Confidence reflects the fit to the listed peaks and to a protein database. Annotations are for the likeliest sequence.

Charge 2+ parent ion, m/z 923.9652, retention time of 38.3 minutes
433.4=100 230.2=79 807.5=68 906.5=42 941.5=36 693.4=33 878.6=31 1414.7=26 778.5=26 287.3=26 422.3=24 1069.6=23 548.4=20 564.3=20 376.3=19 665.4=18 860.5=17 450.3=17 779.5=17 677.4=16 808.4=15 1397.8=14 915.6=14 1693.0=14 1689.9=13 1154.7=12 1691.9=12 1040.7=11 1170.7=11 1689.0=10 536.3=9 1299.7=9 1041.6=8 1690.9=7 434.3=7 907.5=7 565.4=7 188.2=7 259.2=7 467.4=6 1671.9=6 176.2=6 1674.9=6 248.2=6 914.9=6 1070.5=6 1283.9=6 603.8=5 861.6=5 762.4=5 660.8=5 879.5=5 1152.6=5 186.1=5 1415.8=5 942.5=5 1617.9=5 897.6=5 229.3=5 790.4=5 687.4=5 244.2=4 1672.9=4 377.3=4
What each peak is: a1+ 259.2, b1+ 287.3, y1+ 376.3, y1+ isotope 377.3, a2+ 422.3, y2+ 433.4, y2+ isotope 434.3, b2+ 450.3, a3+ 536.3, y3+ 548.4, b3+ 564.3, b3+ isotope 565.4, a4+ 665.4, y4+ 677.4, b4+ 693.4, y5+ 778.5, b5-NH3+ 790.4, b5+ 807.5, b5+ isotope 808.4, b6+ 906.5, b6+ isotope 907.5, y6+ 941.5, y6+ isotope 942.5, y7+ 1040.7, b7+ 1069.6, b7+ isotope 1070.5, b8-H2O+ 1152.6, y8+ 1154.7, b8+ 1170.7, b9+ 1299.7, y10+ 1397.8, b10+ 1414.7, b10+ isotope 1415.8
Best hit: [+229.1629]-GYNENVYTEDGK[+229.1629] (prob. 99%)
Mods: a TMT 6/10/11-plex tag on the N-terminus and a TMT 6/10/11-plex tag on K12; Calculated mass: 1845.9151 Da; Bonds covered: 11 of 11; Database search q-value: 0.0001; From protein: Mediator of RNA polymerase II transcription subunit 27 (MED27, Q6P2C8); Protein's organism: Homo sapiens; Measured neutral mass: 1845.916 Da; Order not shown by the fragments: none

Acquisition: The sample under study is from Homo sapiens. The protease used was trypsin. Setup: Orbitrap Fusion, HCD. Fragments were measured at unit resolution, so match them within 0.5 m/z.